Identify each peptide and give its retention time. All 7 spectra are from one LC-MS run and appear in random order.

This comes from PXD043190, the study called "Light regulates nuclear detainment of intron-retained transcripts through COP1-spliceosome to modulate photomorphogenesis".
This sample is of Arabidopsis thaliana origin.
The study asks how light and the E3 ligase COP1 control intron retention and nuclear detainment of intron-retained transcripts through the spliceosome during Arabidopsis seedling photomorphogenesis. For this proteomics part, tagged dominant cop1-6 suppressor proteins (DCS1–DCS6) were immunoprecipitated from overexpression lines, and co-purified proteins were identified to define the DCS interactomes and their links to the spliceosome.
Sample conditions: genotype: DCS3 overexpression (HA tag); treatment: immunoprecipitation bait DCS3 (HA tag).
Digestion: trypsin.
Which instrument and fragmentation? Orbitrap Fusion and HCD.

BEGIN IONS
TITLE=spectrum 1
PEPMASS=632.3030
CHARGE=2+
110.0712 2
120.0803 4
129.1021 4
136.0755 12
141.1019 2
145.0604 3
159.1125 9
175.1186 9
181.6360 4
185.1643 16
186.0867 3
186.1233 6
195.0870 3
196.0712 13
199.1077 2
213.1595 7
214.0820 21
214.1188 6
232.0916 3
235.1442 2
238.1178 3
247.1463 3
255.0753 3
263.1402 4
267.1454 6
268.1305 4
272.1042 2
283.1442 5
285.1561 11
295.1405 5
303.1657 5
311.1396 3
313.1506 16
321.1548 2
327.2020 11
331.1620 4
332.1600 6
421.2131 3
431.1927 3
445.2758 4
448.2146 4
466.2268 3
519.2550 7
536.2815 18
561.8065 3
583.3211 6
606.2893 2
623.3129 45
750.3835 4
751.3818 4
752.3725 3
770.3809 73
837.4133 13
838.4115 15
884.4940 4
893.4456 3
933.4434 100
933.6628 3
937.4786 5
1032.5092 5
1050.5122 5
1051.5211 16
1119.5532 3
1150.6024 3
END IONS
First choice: GSSVYFSPTYR
Assignment confidence: 0.99
Peak annotations: imm(F) at 120.08, imm(Y) at 136.08, b2 at 145.06, y1 at 175.12, internal PT at 199.11, b3-H2O at 214.08, b3 at 232.09, internal VY-CO at 235.14, internal VY at 263.14, internal YF-CO at 283.14, a4 at 303.17, internal YF at 311.14, b4-H2O at 313.15, y2-NH3 at 321.15, b4 at 331.16, internal FSP at 332.16, y4-NH3 at 519.26, y4 at 536.28, y5-NH3 at 606.29, y5 at 623.31, y6-H2O at 752.37, y6 at 770.38, y7 at 933.44, y8 at 1032.51, y9 at 1119.55
tR = 55.6 min

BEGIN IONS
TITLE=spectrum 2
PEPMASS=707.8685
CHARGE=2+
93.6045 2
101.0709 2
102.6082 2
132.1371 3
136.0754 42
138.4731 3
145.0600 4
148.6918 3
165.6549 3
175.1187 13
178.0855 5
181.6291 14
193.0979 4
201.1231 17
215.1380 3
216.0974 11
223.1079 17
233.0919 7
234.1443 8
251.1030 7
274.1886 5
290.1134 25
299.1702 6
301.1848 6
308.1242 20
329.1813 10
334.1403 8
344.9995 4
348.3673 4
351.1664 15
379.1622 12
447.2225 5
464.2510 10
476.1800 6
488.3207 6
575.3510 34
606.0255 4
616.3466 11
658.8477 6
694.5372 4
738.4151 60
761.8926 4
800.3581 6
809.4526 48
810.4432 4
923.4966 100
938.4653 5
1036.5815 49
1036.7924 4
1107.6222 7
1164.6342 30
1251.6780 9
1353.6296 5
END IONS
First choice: YSGALNAYSTIVR
Assignment confidence: 0.99
Peak annotations: imm(Y) at 136.08, internal SG at 145.06, y1 at 175.12, internal TI at 215.14, internal SGA at 216.10, a2 at 223.11, b2-H2O at 233.09, b2 at 251.10, y2 at 274.19, b3-H2O at 290.11, internal ALN at 299.17, b3 at 308.12, internal SGAL at 329.18, a4 at 351.17, b4 at 379.16, y4 at 488.32, y5 at 575.35, y6 at 738.42, y7 at 809.45, y8 at 923.50, y9 at 1036.58, y10 at 1107.62, y11 at 1164.63, y12 at 1251.68
tR = 70.8 min

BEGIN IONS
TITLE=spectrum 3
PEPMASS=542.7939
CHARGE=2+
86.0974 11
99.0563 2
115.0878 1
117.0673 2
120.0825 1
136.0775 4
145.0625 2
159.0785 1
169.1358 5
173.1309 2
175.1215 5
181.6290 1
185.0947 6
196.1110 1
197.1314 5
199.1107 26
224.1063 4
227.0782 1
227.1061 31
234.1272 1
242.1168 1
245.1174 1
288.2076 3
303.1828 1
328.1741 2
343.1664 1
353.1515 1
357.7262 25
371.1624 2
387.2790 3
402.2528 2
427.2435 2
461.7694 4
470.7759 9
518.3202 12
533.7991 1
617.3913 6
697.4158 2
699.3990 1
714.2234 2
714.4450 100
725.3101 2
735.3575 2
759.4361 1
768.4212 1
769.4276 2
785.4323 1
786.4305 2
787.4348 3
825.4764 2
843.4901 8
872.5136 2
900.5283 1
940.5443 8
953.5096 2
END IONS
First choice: GSPEPVMVLR
Assignment confidence: 0.99
Peak annotations: imm(L/I) at 86.10, a2 at 117.07, b2 at 145.06, internal PV-CO at 169.14, y1 at 175.12, internal SP at 185.09, internal PV at 197.13, internal PE-CO at 199.11, b3-H2O at 224.11, internal PE at 227.11, b3 at 242.12, y2 at 288.21, internal PVM at 328.17, a4 at 343.17, b4-H2O at 353.15, y6++ at 357.73, b4 at 371.16, y3 at 387.28, internal PVMV at 427.24, y8-H2O++ at 461.77, y8++ at 470.78, y4 at 518.32, prec-H2O++ at 533.80, y5 at 617.39, y6-NH3 at 697.42, y6 at 714.45, y7-H2O at 825.48, y7 at 843.49, y8 at 940.54
tR = 57.9 min

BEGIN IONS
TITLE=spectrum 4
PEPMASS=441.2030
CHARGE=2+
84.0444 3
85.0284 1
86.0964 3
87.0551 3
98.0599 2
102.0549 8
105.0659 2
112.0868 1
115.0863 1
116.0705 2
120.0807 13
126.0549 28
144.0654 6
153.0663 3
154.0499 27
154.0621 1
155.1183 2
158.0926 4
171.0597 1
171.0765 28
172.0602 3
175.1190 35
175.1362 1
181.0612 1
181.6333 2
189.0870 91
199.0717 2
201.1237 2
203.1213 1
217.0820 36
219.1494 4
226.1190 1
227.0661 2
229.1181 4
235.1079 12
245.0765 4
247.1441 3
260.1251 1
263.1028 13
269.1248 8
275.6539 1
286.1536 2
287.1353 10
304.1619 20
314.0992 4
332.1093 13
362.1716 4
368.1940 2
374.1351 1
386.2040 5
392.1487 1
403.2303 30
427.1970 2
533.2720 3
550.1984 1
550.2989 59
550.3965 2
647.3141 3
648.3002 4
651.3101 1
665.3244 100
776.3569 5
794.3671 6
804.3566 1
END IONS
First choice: SEDFVER
Assignment confidence: 0.99
Peak annotations: imm(E-H2O) at 84.04, imm(E) at 102.05, imm(R-NH3) at 112.09, imm(F) at 120.08, y1-NH3 at 158.09, y1 at 175.12, a2 at 189.09, b2-H2O at 199.07, internal VE-CO at 201.12, b2 at 217.08, internal FV-CO at 219.15, internal ED-H2O at 227.07, internal VE at 229.12, internal DF-CO at 235.11, internal ED at 245.08, internal FV at 247.14, internal DF at 263.10, y4++ at 275.65, y2-H2O at 286.15, y2-NH3 at 287.14, y2 at 304.16, b3-H2O at 314.10, b3 at 332.11, internal DFV at 362.17, internal EDF-H2O at 374.14, y3-NH3 at 386.20, internal EDF at 392.15, y3 at 403.23, y4-NH3 at 533.27, y4 at 550.30, y5-H2O at 647.31, y5-NH3 at 648.30, y5 at 665.32, y6-H2O at 776.36, y6 at 794.37
tR = 24.7 min

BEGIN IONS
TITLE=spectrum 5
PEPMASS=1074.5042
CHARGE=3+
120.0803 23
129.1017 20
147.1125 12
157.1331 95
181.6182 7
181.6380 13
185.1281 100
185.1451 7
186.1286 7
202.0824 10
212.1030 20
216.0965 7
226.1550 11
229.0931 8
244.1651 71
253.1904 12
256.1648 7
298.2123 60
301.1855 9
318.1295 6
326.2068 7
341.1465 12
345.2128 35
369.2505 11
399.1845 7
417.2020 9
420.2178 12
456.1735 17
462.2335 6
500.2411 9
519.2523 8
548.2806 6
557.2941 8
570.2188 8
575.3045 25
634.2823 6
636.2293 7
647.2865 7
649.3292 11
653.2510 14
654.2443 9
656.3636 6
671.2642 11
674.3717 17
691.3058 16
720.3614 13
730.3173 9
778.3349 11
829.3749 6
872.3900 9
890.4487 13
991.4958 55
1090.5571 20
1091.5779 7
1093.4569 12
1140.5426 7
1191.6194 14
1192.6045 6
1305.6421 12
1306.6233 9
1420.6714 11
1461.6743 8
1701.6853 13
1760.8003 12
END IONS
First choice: AILASNNSGDGKEGFPNEDNTVTSEVTETPK
Assignment confidence: 0.99
Peak annotations: imm(F) at 120.08, y1-H2O at 129.10, y1 at 147.11, a2 at 157.13, b2 at 185.13, internal SN at 202.08, internal PN at 212.10, internal NT at 216.10, y2-H2O at 226.16, internal NN at 229.09, y2 at 244.17, b3 at 298.21, internal TSE at 318.13, internal PNE at 341.15, y3 at 345.21, b4 at 369.25, internal PNED at 456.17, internal KEGF at 462.23, y5-H2O at 557.29, internal PNEDN at 570.22, y5 at 575.30, y6-H2O at 656.36, internal PNEDNT at 671.26, y6 at 674.37, y16-NH3++ at 872.39, y8 at 890.45, y9 at 991.50, y10 at 1090.56, y11 at 1191.62, y12 at 1305.64, y13 at 1420.67, b15 at 1461.67, y16 at 1760.80
tR = 71.7 min

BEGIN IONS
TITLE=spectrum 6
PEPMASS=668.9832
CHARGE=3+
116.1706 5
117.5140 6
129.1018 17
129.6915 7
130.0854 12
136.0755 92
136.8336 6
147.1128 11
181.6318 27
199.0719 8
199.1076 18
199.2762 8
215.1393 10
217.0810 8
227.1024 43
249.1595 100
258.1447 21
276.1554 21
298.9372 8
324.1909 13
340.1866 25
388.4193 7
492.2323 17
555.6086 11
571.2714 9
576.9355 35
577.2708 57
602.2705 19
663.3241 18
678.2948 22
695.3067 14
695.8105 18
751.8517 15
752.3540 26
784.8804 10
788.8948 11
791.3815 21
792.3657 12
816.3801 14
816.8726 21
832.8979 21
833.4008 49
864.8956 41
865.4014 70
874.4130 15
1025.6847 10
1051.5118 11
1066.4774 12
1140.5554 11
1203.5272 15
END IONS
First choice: IYPELWHQM(ox)IGESEEK
Assignment confidence: 0.99
Peak annotations: y1-H2O at 129.10, y1-NH3 at 130.09, imm(Y) at 136.08, y1 at 147.11, internal ES-H2O at 199.07, internal PE-CO at 199.11, internal ES at 217.08, internal PE at 227.10, a2 at 249.16, y2-H2O at 258.14, y2 at 276.16, internal PEL at 340.19, y4 at 492.23, y14+++ at 576.94, y14+++ M+1 at 577.27, y10++ at 602.27, internal PELWH at 663.32, y6 at 678.29, y11++ at 695.31, y11++ M+1 at 695.81, y12++ at 751.85, y12++ M+1 at 752.35, y7 at 791.38, b13-NH3++ at 792.37, y13++ at 816.38, y14-CH4SO++ at 832.90, y14++ at 864.90, b14++ at 865.40, y8-CH4SO at 874.41, y9 at 1066.48, y10 at 1203.53
tR = 69.9 min

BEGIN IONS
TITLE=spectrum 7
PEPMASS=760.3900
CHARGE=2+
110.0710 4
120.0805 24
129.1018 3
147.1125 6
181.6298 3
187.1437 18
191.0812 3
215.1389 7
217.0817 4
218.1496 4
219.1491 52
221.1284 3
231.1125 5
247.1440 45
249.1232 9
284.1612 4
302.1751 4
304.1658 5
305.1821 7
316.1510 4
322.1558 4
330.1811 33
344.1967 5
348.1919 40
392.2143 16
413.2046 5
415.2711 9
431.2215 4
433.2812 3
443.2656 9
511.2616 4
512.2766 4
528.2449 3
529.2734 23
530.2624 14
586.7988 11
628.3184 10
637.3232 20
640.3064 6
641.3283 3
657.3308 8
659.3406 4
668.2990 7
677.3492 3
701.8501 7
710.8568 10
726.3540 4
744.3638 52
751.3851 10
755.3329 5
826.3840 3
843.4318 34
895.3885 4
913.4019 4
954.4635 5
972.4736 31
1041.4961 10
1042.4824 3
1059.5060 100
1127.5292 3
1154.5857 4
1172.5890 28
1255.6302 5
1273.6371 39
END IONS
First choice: VFTLSEVSQHSSAK
Assignment confidence: 0.99
Peak annotations: imm(H) at 110.07, imm(F) at 120.08, y1-H2O at 129.10, y1 at 147.11, internal TL-CO at 187.14, internal TL at 215.14, internal SE at 217.08, y2 at 218.15, a2 at 219.15, internal FT-CO at 221.13, internal FT-H2O at 231.11, b2 at 247.14, internal FT at 249.12, y3 at 305.18, internal SEV at 316.15, b3-H2O at 330.18, b3 at 348.19, y4 at 392.21, b4-H2O at 443.27, y5-H2O at 511.26, y5 at 529.27, y10++ at 530.26, y11++ at 586.80, y12-H2O++ at 628.32, y12++ at 637.32, y6-NH3 at 640.31, y6 at 657.33, b6-H2O at 659.34, b6 at 677.35, y13-H2O++ at 701.85, y13++ at 710.86, y7-H2O at 726.35, y7 at 744.36, prec-H2O++ at 751.39, y8 at 843.43, y9-H2O at 954.46, y9 at 972.47, y10-H2O at 1041.50, y10-NH3 at 1042.48, y10 at 1059.51, y11-H2O at 1154.59, y11 at 1172.59, y12-H2O at 1255.63, y12 at 1273.64
tR = 48.7 min